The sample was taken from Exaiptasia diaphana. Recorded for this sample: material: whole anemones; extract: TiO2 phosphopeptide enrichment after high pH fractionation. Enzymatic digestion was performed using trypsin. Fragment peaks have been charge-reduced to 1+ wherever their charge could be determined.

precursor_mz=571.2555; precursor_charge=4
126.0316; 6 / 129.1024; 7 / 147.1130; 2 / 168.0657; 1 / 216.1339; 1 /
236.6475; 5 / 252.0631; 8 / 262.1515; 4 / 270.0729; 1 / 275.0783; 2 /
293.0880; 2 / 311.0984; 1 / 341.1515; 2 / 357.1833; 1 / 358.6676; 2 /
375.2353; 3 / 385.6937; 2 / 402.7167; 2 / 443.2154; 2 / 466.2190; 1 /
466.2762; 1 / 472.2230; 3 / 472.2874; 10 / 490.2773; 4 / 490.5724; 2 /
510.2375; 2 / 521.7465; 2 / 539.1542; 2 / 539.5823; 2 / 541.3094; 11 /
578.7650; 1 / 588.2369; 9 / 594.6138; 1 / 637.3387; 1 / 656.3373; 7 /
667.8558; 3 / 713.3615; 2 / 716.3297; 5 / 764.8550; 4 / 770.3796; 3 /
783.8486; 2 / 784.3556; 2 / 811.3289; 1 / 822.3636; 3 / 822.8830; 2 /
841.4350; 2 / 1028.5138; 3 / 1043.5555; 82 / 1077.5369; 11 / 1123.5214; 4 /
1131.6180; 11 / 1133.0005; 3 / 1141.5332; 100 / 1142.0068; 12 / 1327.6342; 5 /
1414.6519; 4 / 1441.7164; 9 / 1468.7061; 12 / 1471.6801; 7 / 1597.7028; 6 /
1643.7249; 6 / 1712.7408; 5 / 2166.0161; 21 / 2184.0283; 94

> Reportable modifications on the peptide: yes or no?
Yes. Reportable: phosphorylation on S17.

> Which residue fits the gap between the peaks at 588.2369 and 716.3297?
Spacing 128.0928 -> lysine (K), residue mass 128.0950.

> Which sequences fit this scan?
SDRNDKPSKPSDSGGDS[Phospho]PLSR
Match confidence: very high, 99%
Could also be: none

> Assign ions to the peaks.
mz,ion
236.6475,y4++
262.1515,y2
341.1515,b3-H2O
357.1833,y7-H3PO4++
358.6676,b6++
375.2353,y3
385.6937,y8-H3PO4++
443.2154,b12+++
472.2230,b13+++
472.2874,y4
510.2375,b15+++
541.3094,y5-H3PO4
578.7650,y12-H3PO4++
588.2369,b5
656.3373,y6-H3PO4
713.3615,y7-H3PO4
716.3297,b6
764.8550,b15++
770.3796,y8-H3PO4
783.8486,y15++
784.3556,y15++ isotope
811.3289,y7
822.3636,b16++
1028.5138,b9
1327.6342,b12
1414.6519,b13
1468.7061,y15-H3PO4
1471.6801,b14
1643.7249,b16
1712.7408,b17-H3PO4